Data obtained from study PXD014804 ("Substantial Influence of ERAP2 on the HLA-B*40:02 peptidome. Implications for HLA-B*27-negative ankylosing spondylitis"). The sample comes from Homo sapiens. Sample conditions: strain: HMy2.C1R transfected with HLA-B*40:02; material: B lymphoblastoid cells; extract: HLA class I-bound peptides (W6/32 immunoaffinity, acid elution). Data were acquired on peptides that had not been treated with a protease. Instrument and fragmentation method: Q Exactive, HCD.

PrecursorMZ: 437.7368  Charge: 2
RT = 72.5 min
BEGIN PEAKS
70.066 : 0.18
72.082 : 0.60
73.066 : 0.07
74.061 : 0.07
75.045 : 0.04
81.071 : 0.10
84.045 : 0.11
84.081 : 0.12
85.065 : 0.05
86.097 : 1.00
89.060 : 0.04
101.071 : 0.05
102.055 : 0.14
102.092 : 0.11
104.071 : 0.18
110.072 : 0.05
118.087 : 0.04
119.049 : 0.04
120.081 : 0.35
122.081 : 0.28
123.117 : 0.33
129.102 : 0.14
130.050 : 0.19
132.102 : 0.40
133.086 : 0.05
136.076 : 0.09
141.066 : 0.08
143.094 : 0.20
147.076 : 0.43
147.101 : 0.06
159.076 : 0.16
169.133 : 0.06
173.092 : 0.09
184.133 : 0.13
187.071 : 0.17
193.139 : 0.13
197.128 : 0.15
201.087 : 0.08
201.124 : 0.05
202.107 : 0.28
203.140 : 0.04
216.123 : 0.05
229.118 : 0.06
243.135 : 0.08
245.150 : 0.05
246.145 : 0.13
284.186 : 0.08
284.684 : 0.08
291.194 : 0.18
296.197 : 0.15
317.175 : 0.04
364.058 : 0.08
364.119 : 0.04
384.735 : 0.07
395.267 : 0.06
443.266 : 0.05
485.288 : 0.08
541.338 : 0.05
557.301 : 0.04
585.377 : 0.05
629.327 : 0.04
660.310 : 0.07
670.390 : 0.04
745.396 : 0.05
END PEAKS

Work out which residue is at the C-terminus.
Q, glutamine.

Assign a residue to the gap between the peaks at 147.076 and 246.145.
They sit 99.069 apart, and that matches valine (V) (residue mass 99.068).

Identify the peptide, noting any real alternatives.
GEFPVVVQ [0.95]

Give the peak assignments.
- imm P, 70.07
- imm V, 72.08
- imm E-H2O, 84.05
- imm Q, 101.07
- imm E, 102.06
- imm F, 120.08
- y1-NH3+, 130.05
- y1+, 147.08
- a2+, 159.08
- b2+, 187.07
- y2-NH3+, 229.12
- y2+, 246.15
- internal PVV, 296.20
- internal PVVV, 395.27
- internal FPVV, 443.27
- y5+, 541.34
- b6+, 629.33

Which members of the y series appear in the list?
y1, y2 and y5.

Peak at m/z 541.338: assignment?
The annotation at m/z 541.338 is y5+, which stands for the last 5 residues (PVVVQ), charge 1+.

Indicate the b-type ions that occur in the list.
b2 and b6.

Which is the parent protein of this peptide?
Docking protein 3 (DOK3, Q7L591), residues 215 to 222.